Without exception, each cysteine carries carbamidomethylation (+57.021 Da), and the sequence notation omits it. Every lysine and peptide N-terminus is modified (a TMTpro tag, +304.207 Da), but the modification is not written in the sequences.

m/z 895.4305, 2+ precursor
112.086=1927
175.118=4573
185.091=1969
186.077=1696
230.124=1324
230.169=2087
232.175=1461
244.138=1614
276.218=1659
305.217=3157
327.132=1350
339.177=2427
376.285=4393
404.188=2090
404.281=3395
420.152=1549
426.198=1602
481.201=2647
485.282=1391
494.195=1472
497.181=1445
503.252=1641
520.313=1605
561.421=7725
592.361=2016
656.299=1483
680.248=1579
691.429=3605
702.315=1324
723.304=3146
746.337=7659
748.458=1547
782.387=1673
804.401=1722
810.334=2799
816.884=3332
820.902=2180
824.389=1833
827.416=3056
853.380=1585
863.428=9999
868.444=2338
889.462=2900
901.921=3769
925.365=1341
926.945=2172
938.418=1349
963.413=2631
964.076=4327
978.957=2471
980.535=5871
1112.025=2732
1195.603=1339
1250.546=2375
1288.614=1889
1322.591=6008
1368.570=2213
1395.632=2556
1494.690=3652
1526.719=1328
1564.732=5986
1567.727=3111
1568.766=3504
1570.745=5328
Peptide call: VTSVSSDSQTGM[Oxidation]DR (prob. 0.99)
Monoisotopic mass: 1788.8484 Da
Precursor mass error: -1.1 ppm
Matched intensity: 29%
Cleavages seen: 9 of 13
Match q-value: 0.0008
Protein match: Receptor-type tyrosine-protein phosphatase zeta (PTPRZ1, P23471)
Species: Homo sapiens
Measured neutral mass: 1788.846 Da
What each peak is:
112.086=1927 = Imm-R-NH3
175.118=4573 = y1
185.091=1969 = n/a
186.077=1696 = n/a
230.124=1324 = n/a
230.169=2087 = n/a
232.175=1461 = n/a
244.138=1614 = n/a
276.218=1659 = n/a
305.217=3157 = n/a
327.132=1350 = n/a
339.177=2427 = n/a
376.285=4393 = a1
404.188=2090 = n/a
404.281=3395 = b1
420.152=1549 = y3-NH3
426.198=1602 = n/a
481.201=2647 = n/a
485.282=1391 = n/a
494.195=1472 = y4
497.181=1445 = n/a
503.252=1641 = n/a
520.313=1605 = n/a
561.421=7725 = n/a
592.361=2016 = b3
656.299=1483 = n/a
680.248=1579 = n/a
691.429=3605 = b4
702.315=1324 = n/a
723.304=3146 = y6
746.337=7659 = y7-CH4SO
748.458=1547 = n/a
782.387=1673 = n/a
804.401=1722 = n/a
810.334=2799 = y7
816.884=3332 = n/a
820.902=2180 = n/a
824.389=1833 = n/a
827.416=3056 = n/a
853.380=1585 = n/a
863.428=9999 = prec-CH4SO++
868.444=2338 = n/a
889.462=2900 = n/a
901.921=3769 = n/a
925.365=1341 = y8
926.945=2172 = n/a
938.418=1349 = n/a
963.413=2631 = n/a
964.076=4327 = n/a
978.957=2471 = n/a
980.535=5871 = n/a
1112.025=2732 = n/a
1195.603=1339 = b9
1250.546=2375 = n/a
1288.614=1889 = n/a
1322.591=6008 = n/a
1368.570=2213 = y13-H2O
1395.632=2556 = n/a
1494.690=3652 = n/a
1526.719=1328 = n/a
1564.732=5986 = n/a
1567.727=3111 = n/a
1568.766=3504 = n/a
1570.745=5328 = n/a

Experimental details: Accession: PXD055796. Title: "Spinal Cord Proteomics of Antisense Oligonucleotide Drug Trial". The biological source of the sample is Homo sapiens. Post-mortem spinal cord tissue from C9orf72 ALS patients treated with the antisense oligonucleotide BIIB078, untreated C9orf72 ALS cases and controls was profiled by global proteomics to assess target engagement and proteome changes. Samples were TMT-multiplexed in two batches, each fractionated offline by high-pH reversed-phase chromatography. Sample conditions: run type: fraction series; material: spinal cord tissue; extract: high-pH reversed-phase peptide fraction; fraction: 49. Proteolysis was carried out with trypsin. For these measurements the instrument was Orbitrap Astral and fragmentation was done by HCD.